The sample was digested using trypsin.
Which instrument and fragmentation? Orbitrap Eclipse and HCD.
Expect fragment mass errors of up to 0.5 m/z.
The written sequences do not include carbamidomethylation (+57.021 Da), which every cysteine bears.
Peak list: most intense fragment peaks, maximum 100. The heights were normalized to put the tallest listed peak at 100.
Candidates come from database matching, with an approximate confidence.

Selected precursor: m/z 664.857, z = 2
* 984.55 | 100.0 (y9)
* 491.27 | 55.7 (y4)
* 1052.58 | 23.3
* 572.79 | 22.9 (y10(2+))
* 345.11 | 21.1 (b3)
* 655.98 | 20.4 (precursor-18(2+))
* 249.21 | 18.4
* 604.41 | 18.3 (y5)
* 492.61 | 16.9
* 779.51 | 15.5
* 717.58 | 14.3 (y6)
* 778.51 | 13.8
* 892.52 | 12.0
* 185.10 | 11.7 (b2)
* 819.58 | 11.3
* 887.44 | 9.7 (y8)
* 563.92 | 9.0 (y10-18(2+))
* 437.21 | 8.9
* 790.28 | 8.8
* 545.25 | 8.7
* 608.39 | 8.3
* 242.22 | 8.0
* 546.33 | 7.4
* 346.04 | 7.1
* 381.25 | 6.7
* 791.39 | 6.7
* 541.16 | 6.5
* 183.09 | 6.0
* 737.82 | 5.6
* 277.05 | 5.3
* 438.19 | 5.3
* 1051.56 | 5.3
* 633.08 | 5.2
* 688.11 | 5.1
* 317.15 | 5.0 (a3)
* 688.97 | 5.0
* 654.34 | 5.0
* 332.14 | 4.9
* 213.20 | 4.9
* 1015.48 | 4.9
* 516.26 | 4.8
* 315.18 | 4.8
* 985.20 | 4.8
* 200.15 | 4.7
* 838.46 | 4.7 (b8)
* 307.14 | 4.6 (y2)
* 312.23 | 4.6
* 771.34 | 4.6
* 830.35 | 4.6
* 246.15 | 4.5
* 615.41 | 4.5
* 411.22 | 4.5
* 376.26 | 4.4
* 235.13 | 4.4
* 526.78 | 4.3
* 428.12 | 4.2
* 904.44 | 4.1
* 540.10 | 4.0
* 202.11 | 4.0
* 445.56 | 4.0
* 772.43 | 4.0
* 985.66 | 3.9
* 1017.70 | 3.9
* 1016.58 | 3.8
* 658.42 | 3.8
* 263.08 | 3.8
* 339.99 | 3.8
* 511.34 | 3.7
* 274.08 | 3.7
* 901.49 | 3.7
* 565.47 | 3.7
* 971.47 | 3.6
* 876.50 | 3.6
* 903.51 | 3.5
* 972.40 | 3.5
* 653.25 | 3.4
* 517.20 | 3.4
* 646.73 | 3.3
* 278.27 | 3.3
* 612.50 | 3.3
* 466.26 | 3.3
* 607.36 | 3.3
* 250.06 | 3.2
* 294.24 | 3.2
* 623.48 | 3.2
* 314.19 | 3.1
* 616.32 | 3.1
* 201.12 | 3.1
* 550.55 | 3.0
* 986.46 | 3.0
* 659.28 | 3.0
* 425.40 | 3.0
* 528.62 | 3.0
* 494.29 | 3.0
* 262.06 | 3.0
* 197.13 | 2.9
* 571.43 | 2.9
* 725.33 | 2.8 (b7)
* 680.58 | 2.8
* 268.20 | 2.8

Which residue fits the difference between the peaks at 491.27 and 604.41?
Observed 113.14, residue mass 113.08, matched to leucine or isoleucine (L/I).

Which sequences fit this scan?
ALCPGLLLPSCK, 99%